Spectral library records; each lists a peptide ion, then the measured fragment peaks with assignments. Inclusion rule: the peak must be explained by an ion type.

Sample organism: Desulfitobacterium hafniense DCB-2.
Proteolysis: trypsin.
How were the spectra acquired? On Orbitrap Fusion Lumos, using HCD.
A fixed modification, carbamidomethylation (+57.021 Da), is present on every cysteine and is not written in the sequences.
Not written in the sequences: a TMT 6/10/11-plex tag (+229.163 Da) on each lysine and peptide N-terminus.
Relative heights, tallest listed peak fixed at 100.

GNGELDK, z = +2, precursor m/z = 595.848
230.172 ... 100 whole tag; 259.199 ... 6 a1; 287.194 ... 12 b1; 373.243 ... 7 a2; 376.279 ... 73 y1; 401.238 ... 7 b2
430.264 ... 4 a3; 458.259 ... 11 b3; 491.307 ... 14 y2; 559.308 ... 14 a4; 586.841 ... 6 parent-H2O++; 587.303 ... 29 b4
587.335 ... 10 parent-NH3++; 604.392 ... 14 y3; 672.393 ... 10 a5; 700.388 ... 12 b5; 790.455 ... 7 y5; 798.392 ... 5 b6-NH3
815.415 ... 53 b6; 904.498 ... 8 y6
How sure: confident